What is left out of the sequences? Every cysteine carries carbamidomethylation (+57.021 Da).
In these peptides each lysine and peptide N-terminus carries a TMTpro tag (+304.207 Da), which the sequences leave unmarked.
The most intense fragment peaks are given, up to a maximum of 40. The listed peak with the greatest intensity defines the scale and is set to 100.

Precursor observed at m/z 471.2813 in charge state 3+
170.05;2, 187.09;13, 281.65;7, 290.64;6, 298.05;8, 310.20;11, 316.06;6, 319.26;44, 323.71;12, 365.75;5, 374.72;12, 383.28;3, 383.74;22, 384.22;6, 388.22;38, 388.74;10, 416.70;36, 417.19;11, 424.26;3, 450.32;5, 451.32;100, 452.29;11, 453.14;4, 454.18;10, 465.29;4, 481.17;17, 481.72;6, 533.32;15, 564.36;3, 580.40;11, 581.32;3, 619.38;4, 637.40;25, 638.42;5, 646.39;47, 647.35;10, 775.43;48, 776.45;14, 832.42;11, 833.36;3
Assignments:
m/z 451.32: y_1 +K
m/z 580.40: y_2 +E
m/z 290.64: y_2++
m/z 637.40: y_3 +G
m/z 319.26: y_3++
m/z 383.74: y_4++ +E
m/z 533.32: b_2 +DL
m/z 646.39: b_3 +L
m/z 323.71: b_3++
m/z 775.43: b_4 +E
m/z 388.22: b_4++
m/z 832.42: b_5 +G
m/z 416.70: b_5++
m/z 481.17: b_6++ +E
m/z 619.38: y_3-H2O
m/z 374.72: y_4-H2O++
m/z 465.29: precursor-H2O+++
m/z 452.29: y_1 M+1
m/z 581.32: y_2 M+1
m/z 638.42: y_3 M+1
m/z 647.35: b_3 M+1
m/z 776.45: b_4 M+1
m/z 833.36: b_5 M+1
Peptide: DLLEGEK
Conf.: 0.99
Elemental formula: C50[13C]14H108N10[15N]4O20
Bonds covered: 5 of 6
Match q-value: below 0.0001
From protein: Small ribosomal subunit protein uS2 (rpsB, A0A291QG86)
Protein's organism: Streptomyces formicae
Observed mass: 1410.822 Da

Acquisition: The biological material was derived from Streptomyces formicae. Experimental condition: material: whole-cell biomass; medium: SFM agar; time: 5 days growth. Digested with trypsin. These are CID spectra acquired on Orbitrap Eclipse. Fragments were measured at unit resolution, so match them within 0.5 m/z.